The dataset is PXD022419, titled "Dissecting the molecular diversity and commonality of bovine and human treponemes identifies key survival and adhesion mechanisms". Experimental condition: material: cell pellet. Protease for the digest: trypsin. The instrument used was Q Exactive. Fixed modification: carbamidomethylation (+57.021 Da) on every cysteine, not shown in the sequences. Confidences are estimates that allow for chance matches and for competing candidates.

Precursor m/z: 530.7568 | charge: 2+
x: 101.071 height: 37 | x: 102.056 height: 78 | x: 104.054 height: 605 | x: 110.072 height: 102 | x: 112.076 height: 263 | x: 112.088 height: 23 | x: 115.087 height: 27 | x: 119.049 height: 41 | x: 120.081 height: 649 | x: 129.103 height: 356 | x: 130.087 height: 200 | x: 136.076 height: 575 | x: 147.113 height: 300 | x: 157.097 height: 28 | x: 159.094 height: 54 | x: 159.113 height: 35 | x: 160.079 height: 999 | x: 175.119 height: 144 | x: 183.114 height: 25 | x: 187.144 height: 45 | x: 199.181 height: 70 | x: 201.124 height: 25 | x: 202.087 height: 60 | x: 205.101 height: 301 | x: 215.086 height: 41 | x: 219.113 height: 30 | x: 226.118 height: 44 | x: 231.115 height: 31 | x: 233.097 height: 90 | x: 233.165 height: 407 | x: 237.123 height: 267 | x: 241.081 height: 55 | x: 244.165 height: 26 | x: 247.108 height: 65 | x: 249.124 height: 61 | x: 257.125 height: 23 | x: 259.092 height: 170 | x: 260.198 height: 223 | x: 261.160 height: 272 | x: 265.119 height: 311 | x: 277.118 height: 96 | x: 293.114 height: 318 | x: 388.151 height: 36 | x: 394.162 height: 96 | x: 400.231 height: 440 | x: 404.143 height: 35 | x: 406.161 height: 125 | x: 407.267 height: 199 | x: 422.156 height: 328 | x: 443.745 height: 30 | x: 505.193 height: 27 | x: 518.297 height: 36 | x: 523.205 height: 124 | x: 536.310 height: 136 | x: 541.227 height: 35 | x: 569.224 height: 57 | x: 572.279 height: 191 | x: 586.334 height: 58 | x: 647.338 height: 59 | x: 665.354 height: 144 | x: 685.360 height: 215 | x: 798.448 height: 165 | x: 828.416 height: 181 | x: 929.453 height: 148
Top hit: MTYEEFLK - 99%
Calculated mass: 1059.4947 Da
Error: +4.1 ppm
Share of listed intensity explained: 47%
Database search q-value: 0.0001
Protein match: Uncharacterized protein (HMPREF9195_00219, A0AA87NRF9)
Observed mass: 1059.499 Da
Peak annotations:
y1: 147.113
y2: 260.198
y3: 407.267
y4: 536.310
y5: 665.354
y6: 828.416
b2: 233.097
y1-H2O: 129.103
y1-NH3: 130.087
y4-H2O: 518.297
y5-H2O: 647.338
b2-H2O: 215.086
a2: 205.101
int. EEF-H2O: 388.151
int. TYE: 394.162
int. EEF: 406.161
int. YEE: 422.156
int. TYEE: 523.205
int. YEEF: 569.224
E immonium: 102.056
M immonium: 104.054
F immonium: 120.081
Y immonium: 136.076